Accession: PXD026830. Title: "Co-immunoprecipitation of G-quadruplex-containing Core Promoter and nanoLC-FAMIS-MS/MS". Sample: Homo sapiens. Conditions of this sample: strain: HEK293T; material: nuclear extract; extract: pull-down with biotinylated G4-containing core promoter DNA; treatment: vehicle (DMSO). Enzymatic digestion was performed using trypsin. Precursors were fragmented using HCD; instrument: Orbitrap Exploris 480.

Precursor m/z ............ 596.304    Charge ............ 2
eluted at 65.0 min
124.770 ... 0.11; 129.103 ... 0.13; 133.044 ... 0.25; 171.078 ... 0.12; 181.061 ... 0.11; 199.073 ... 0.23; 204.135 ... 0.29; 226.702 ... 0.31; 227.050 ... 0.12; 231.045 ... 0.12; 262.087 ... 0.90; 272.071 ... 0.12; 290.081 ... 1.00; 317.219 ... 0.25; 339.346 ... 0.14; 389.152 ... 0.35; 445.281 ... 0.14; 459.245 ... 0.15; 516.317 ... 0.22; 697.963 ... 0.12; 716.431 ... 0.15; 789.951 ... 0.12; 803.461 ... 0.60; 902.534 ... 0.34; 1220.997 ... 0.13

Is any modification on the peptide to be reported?
Yes, the peptide bears carbamidomethylation on C1.

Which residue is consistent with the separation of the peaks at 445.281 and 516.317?
Between the peaks lies a gap of 71.036, matching alanine (A), for which the residue mass is 71.037.

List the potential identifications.
C(+57.02)EVSSLAGALGK - firm

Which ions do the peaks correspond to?
129.10 is y1-18, 133.04 is a1, 204.14 is y2, 262.09 is a2, 272.07 is b2-18, 290.08 is b2, 317.22 is y3, 389.15 is b3, 445.28 is y5, 516.32 is y6, 716.43 is y8, 803.46 is y9, 902.53 is y10

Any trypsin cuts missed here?
Count: 0.

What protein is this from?
Nucleolar protein 11 (NOL11, Q9H8H0), residues 333 to 344.